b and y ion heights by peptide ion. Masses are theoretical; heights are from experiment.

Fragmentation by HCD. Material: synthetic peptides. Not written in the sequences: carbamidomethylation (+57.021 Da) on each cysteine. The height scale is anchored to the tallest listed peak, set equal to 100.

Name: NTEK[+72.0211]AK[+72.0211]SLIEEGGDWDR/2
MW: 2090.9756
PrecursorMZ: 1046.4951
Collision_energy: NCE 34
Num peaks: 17
175.119 50 y1
216.098 41 b2
290.146 7 y2
345.140 12 b3
476.225 54 y3
545.257 18 b4
616.294 14 b5
648.274 18 y5
705.295 47 y6
834.338 34 y7
963.380 67 y8
1076.464 50 y9
1189.548 38 y10
1276.580 100 y11
1476.697 46 y12
1547.734 44 y13
1747.850 12 y14

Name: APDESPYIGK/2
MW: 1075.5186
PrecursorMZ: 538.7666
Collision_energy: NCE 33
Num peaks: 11
147.113 49 y1
169.097 21 b2
204.134 34 y2
284.124 17 b3
317.218 14 y3
503.248 100 y9²⁺
577.334 32 y5
664.366 22 y6
793.409 22 y7
908.436 64 y8
1005.489 9 y9

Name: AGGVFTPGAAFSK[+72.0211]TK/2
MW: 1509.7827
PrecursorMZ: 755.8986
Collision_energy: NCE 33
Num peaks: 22
129.066 2 b2
147.113 2 y1
186.087 11 b3
248.160 3 y2
285.156 12 b4
432.224 3 b5
441.240 1 y8²⁺
448.277 5 y3
489.766 12 y9²⁺
533.272 3 b6
535.309 12 y4
540.290 2 y10²⁺
630.325 1 b7
682.377 9 y5
687.346 1 b8
753.414 8 y6
824.451 5 y7
881.473 12 y8
978.525 100 y9
1063.521 1 b12
1079.573 20 y10
1226.642 18 y11

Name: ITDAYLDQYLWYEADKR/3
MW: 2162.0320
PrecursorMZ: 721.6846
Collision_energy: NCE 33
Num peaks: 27
175.119 41 y1
215.139 29 b2
303.214 85 y2
330.166 16 b3
391.196 6 y6²⁺
401.203 9 b4
418.241 5 y3
489.278 14 y4
564.266 29 b5
618.321 27 y5
677.350 11 b6
686.338 7 y10²⁺
743.852 5 y11²⁺
781.384 69 y6
792.377 4 b7
800.394 18 y12²⁺
881.925 10 y13²⁺
917.444 6 y14²⁺
967.463 100 y7
974.957 5 y15²⁺
1025.481 8 y16²⁺
1080.547 61 y8
1083.499 3 b9
1243.611 41 y9
1371.669 17 y10
1486.696 35 y11
1599.780 13 y12

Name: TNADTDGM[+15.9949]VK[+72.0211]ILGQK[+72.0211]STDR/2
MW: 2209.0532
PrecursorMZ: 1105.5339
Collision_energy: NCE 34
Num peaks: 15
175.119 38 y1
216.098 27 b2
287.135 7 b3
391.194 8 y3
402.162 9 b4
478.226 21 y4
618.237 6 b6
678.342 21 y5
806.400 10 y6
822.293 7 b8
863.422 100 y7
976.506 86 y8
1089.590 62 y9
1289.706 50 y10
1388.774 32 y11

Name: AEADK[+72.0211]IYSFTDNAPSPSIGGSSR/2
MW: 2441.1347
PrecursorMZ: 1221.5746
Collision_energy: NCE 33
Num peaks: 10
175.119 58 y1
463.226 46 y5
587.267 27 b5
760.395 47 y8
944.480 100 y10
1129.560 51 y12
1244.587 25 y13
1345.634 22 y14
1579.735 26 y16
1742.798 24 y17

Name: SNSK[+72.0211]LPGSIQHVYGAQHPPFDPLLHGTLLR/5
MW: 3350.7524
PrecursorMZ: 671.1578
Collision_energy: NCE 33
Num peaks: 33
175.119 20 y1
202.082 32 b2
288.203 3 y2
289.114 14 b3
348.711 40 y6²⁺
401.287 3 y3
405.253 11 y7²⁺
460.266 3 y12³⁺
489.230 11 b4
492.617 22 y13³⁺
502.335 7 y4
510.322 72 y9²⁺
514.263 2 b14³⁺
538.303 3 y14³⁺
559.356 50 y5
602.314 9 b5
678.030 7 y18³⁺
689.896 16 y12²⁺
696.415 37 y6
711.053 4 y19³⁺
738.422 100 y13²⁺
756.739 9 y20³⁺
799.426 3 y21³⁺
806.952 3 y14²⁺
809.499 12 y7
886.122 3 b24³⁺
917.489 24 y25³⁺
1016.542 13 y18²⁺
1019.636 36 y9
1066.076 5 y19²⁺
1134.605 6 y20²⁺
1378.784 8 y12
1475.837 7 y13

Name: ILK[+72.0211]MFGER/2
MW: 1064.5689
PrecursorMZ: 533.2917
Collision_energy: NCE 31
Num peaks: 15
175.119 23 y1
227.175 19 b2
254.629 1 y4²⁺
304.162 3 y2
361.183 15 y3
420.208 13 y6²⁺
427.292 19 b3
476.750 15 y7²⁺
508.251 45 y4
558.332 1 b4
639.292 83 y5
705.400 1 b5
839.408 100 y6
891.464 1 b7
952.492 28 y7

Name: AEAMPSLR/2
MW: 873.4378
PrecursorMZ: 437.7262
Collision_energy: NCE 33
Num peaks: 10
175.119 82 y1
201.087 45 b2
236.648 7 y4²⁺
272.124 25 b3
288.203 54 y2
375.235 6 y3
472.288 56 y4
603.328 14 y5
674.365 100 y6
803.408 4 y7

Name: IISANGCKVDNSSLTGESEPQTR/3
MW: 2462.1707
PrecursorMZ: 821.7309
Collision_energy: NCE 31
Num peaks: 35
175.119 22 y1
227.175 51 b2
251.143 4 y4²⁺
314.207 23 b3
385.245 5 b4
404.225 2 y3
501.278 88 y4
529.769 4 b10²⁺
556.309 7 b6
602.794 2 y11²⁺
630.321 14 y5
673.822 6 b13²⁺
716.340 8 b7
717.353 42 y6
846.395 20 y7
873.920 4 b17²⁺
874.427 4 y16²⁺
903.417 71 y8
943.503 3 b9
982.953 3 y18²⁺
1004.464 100 y9
1030.484 2 b20²⁺
1039.974 6 y19²⁺
1058.530 1 b10
1075.493 26 y20²⁺
1117.548 20 y10
1119.009 18 y21²⁺
1172.573 2 b11
1204.580 10 y11
1259.605 2 b12
1291.612 6 y12
1405.655 4 y13
1459.721 3 b14
1520.682 13 y14
1619.751 1 y15

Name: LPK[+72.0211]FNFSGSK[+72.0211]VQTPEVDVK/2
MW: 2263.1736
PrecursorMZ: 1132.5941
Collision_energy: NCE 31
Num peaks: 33
147.113 10 y1
211.144 11 b2
246.181 51 y2
361.208 26 y3
411.260 56 b3
460.277 13 y4
558.329 26 b4
589.319 4 y5
672.372 17 b5
686.372 100 y6
739.388 1 b12²⁺
787.420 35 y7
789.912 1 b13²⁺
819.440 17 b6
853.933 1 y15²⁺
906.472 9 b7
915.478 24 y8
952.494 1 b16²⁺
963.493 2 b8
1014.547 22 y9
1027.526 3 y17²⁺
1050.526 3 b9
1076.052 15 y18²⁺
1214.663 5 y10
1301.695 4 y11
1349.710 4 b11
1358.716 25 y12
1445.748 27 y13
1477.769 5 b12
1578.816 10 b13
1592.817 2 y14
1706.859 5 y15
1853.928 7 y16

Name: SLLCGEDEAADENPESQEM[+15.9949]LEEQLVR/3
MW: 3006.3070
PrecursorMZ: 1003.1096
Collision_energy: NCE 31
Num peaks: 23
175.119 100 y1
201.123 44 b2
274.187 29 y2
314.207 18 b3
387.211 1 y6²⁺
387.271 19 y3
474.238 4 b4
515.330 23 y4
517.271 18 y8²⁺
531.260 38 b5
644.373 29 y5
773.415 22 y6
802.385 69 y13²⁺
859.407 21 y14²⁺
886.499 24 y7
1033.535 14 y8
1052.479 4 y18²⁺
1162.577 19 y9
1239.035 4 y21²⁺
1290.636 12 y10
1377.668 43 y11
1501.611 4 b14
1603.763 2 y13